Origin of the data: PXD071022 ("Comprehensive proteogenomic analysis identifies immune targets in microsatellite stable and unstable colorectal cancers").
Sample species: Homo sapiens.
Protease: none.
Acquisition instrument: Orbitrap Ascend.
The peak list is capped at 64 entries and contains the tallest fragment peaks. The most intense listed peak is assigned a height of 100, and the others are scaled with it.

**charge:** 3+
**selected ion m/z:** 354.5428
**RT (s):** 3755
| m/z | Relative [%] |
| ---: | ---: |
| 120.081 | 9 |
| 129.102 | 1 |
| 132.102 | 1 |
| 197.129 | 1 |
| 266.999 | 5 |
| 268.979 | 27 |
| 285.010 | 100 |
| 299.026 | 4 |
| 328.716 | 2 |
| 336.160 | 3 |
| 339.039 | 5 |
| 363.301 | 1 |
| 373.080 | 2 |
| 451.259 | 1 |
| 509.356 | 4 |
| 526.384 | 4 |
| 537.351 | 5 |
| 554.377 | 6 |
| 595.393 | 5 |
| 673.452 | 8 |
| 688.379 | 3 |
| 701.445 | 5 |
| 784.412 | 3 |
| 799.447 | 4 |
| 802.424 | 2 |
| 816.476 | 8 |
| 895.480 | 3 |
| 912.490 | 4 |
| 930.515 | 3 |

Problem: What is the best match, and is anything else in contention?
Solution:
#1 KVRAVFDNL | 0.99

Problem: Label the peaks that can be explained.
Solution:
132.102  y1
554.377  b5
701.445  b6
816.476  b7
930.515  b8
537.351  b5-NH3
799.447  b7-NH3
526.384  a5
673.452  a6
120.081  F immonium